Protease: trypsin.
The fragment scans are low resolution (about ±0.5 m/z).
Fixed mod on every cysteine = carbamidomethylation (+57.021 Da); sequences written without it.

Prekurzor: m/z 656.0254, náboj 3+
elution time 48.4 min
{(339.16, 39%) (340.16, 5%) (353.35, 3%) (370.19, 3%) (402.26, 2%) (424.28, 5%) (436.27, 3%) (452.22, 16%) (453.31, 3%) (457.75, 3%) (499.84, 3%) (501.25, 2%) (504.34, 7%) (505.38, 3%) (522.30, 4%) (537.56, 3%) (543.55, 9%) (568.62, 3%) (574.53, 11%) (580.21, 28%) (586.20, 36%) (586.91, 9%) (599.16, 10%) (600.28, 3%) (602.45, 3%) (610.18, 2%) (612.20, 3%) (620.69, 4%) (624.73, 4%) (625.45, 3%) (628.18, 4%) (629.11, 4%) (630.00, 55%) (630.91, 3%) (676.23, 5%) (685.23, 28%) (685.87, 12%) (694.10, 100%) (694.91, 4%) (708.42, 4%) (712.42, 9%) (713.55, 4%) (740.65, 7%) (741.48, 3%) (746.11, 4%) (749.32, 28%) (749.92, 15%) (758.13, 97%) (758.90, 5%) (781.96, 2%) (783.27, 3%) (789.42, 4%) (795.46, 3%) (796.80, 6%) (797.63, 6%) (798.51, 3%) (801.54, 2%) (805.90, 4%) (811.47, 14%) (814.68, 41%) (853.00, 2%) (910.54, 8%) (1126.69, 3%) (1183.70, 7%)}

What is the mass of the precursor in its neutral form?
Using (m/z − 1.00728) × 3, the mass is 1965.054 Da.

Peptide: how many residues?
A total of 19 residues.

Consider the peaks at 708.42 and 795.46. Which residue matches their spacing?
The gap comes to 87.04. The residue that fits is serine (S), residue mass 87.03.

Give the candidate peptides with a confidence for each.
(-17.03)-QVQLQQSGAELVKPGSSVK [near certain, 99%]

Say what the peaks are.
y8 = 801.54 | y9 2+ +L = 457.75 | y10 2+ +E = 522.30 | y13 2+ +SGA = 630.00 | y14 2+ +Q = 694.10 | y15 2+ +Q = 758.13 | y16 2+ +L = 814.68 | y16 3+ = 543.55 | b3 +(-17.03)-QVQ = 339.16 | b4 +L = 452.22 | b5 +Q = 580.21 | b6 +Q = 708.42 | b7 +S = 795.46 | b18 2+ = 910.54 | y4-H2O = 402.26 | b11-H2O 2+ or y6 = 574.53 | y12 2+ or y17 3+ = 586.20 | y15-H2O 2+ or y15-NH3 2+ = 749.32